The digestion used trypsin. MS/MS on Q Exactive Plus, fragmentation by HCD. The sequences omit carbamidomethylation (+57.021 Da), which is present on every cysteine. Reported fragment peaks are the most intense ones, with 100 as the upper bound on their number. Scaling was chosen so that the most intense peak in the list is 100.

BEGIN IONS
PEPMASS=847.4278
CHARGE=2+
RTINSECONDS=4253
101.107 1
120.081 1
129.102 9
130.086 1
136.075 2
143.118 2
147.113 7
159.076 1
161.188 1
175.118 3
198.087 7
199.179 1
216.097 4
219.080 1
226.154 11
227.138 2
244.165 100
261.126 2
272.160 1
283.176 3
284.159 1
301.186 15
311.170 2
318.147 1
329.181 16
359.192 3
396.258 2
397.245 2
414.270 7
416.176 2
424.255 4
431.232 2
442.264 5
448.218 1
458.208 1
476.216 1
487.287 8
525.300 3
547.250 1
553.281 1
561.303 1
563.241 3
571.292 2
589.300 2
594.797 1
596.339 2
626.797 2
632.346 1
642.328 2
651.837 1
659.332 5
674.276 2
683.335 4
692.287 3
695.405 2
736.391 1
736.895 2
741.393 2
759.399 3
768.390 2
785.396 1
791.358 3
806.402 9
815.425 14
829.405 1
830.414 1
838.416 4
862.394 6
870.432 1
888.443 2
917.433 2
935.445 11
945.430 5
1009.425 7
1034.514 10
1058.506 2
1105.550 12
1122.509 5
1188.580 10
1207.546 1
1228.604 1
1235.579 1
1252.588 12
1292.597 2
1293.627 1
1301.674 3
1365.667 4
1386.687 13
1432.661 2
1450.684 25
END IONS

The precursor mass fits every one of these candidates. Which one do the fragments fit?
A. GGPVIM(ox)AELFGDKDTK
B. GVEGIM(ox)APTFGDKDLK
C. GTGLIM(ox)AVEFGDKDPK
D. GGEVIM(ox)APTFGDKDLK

Candidate C. The b and y ions that match come to 5 for A, 1 for B, 23 for C and 1 for D.

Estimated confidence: 99%
Fragment matches:
101.11	Imm-K
120.08	Imm-F
129.10	y1-H2O
130.09	y1-NH3
147.11	y1
159.08	b2
198.09	b3-H2O
216.10	b3
219.08	int. M(ox)A
226.15	y2-H2O
227.14	y2-NH3
244.17	y2
261.13	int. IM(ox)
272.16	int. TGL
301.19	a4
311.17	b4-H2O
318.15	int. M(ox)AV
329.18	b4
359.19	y3
414.27	a5
416.18	int. GDKD
424.26	b5-H2O
431.23	int. GLIM(ox)
442.26	b5
448.22	int. FGDK
487.29	y4
525.30	b6-CH4SO
553.28	y10 2+
561.30	a6
571.29	b6-H2O
589.30	b6
594.80	y11-CH4SO 2+
596.34	b7-CH4SO
626.80	y11 2+
642.33	b7-H2O
659.33	y6
683.34	y12 2+
695.41	b8-CH4SO
736.39	y14-CH4SO 2+
736.90	y14-CH4SO 2+ 13C
741.39	b8-H2O
759.40	b8
768.39	y14 2+
806.40	y7
815.43	parent-CH4SO 2+
838.42	parent-H2O 2+
870.43	b9-H2O
888.44	b9
917.43	y8-H2O
935.45	y8
1034.51	y9
1105.55	y10
1188.58	y11-CH4SO
1252.59	y11
1301.67	y12-CH4SO
1365.67	y12
1386.69	b14-CH4SO
1432.66	b14-H2O
1450.68	b14